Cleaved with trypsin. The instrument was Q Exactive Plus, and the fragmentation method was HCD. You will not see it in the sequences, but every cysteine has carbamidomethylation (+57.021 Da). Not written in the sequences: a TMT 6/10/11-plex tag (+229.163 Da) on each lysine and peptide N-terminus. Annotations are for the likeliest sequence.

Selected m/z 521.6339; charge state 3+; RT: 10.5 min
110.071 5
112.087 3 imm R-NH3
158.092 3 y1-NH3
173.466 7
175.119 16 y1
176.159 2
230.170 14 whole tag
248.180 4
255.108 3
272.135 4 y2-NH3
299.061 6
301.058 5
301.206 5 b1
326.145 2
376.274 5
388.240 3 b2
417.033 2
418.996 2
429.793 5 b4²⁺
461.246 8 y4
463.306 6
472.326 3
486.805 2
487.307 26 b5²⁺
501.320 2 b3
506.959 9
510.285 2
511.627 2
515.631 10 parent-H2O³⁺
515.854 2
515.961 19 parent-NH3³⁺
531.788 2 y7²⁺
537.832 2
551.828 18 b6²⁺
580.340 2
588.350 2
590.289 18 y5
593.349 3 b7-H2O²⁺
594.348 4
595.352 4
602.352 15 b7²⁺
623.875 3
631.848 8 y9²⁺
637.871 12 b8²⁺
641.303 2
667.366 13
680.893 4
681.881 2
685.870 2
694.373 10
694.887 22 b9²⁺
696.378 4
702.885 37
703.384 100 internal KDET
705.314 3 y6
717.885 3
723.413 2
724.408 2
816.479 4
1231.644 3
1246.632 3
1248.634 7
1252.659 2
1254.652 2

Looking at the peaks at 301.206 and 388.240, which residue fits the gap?
Measured gap 87.034 versus residue mass 87.032: a match to serine (S).

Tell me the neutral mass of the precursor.
1561.880 Da, the result of (m/z minus 1.00728) times 3.

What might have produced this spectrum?
ASLKDETANR (prob. 0.99)